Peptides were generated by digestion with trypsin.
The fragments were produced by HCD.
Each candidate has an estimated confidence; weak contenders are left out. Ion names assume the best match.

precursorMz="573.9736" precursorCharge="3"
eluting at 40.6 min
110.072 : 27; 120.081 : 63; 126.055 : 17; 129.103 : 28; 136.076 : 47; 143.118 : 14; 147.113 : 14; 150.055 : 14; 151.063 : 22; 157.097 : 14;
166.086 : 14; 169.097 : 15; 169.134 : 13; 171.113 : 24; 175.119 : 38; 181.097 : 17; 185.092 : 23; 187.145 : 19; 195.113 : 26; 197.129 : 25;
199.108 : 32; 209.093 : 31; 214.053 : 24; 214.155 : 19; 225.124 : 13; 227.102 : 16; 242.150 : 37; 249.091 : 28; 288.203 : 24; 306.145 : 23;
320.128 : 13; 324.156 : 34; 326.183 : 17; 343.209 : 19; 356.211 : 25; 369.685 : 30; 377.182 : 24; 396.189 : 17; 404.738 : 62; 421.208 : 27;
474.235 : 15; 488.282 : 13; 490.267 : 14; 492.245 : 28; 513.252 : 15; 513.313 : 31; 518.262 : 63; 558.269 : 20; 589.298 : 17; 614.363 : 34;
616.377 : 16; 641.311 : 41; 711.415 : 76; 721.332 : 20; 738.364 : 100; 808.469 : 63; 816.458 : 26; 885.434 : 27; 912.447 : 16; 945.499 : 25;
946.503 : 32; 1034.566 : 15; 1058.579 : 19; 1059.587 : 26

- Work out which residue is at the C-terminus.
  Arginine (R)

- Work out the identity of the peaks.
  175.119 = y1 +R; 343.209 = y3 +PA; 513.313 = y5 +GL; 614.363 = y6 +T; 711.415 = y7 +P; 356.211 = y7^2+; 808.469 = y8 +P; 404.738 = y8^2+; 1034.566 = y10 +PE; 227.102 = b2 +EP; 324.156 = b3 +P; 492.245 = b5 +AP; 589.298 = b6 +P; 912.447 = b9 +PPE; 326.183 = y3-NH3; 209.093 = b2-H2O; 306.145 = b3-H2O; 377.182 = b4-H2O; 474.235 = b5-H2O; 199.108 = a2; 421.208 = internal-PPPE; 518.262 = internal-PPPPE

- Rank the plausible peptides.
  EPPAPPPPEPPTGLPAR, probability 99%
Likely also present: QLGGGYYVFPGASHNR (3+, m/z 574.95): 242.150 = b2; 513.252 = y4; 641.311 = y6; 738.364 = y7; 885.434 = y8